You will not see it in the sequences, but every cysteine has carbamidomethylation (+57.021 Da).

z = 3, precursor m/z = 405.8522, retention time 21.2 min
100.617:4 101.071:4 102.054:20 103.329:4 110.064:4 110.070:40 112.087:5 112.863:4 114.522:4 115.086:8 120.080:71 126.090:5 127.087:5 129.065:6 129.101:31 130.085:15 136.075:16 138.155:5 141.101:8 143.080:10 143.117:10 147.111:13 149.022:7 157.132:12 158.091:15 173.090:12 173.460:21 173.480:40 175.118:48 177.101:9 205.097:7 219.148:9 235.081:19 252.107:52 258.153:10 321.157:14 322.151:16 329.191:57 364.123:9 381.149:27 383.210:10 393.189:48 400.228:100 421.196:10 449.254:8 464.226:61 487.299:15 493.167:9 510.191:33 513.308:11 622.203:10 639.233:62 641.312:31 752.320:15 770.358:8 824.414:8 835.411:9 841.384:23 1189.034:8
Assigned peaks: 175.12 is y1 | 322.15 is y2 | 393.19 is y3 | 464.23 is y4 | 252.11 is b2 | 381.15 is b3 | 510.19 is b4 | 639.23 is b5 | 752.32 is b6 | 158.09 is y1-NH3 | 258.15 is y2-CH4SO | 329.19 is y3-CH4SO | 400.23 is y4-CH4SO | 513.31 is y5-CH4SO | 235.08 is b2-NH3 | 364.12 is b3-NH3 | 493.17 is b4-NH3 | 622.20 is b5-NH3 | 115.09 is internal AA-CO | 143.08 is internal AA | 102.05 is immonium E | 110.07 is immonium H | 112.09 is immonium R-NH3
Candidates: {"NHEEELAAM[+15.9949]R": 0.99}
PTMs: oxidation on M9
Molecular formula: C48H78N16O19S
Calculated mass: 1214.5350 Da
Intensity explained: 59%
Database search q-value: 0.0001
Residues whose order the peaks leave open: N1-H2

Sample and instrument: Species of origin: Labeo rohita. The sample: material: intestine tissue; treatment: vehicle (PBS injection); time: 48 hours post infection. The enzyme used for digestion was trypsin. Fragment spectra were generated by HCD and measured on Orbitrap Fusion.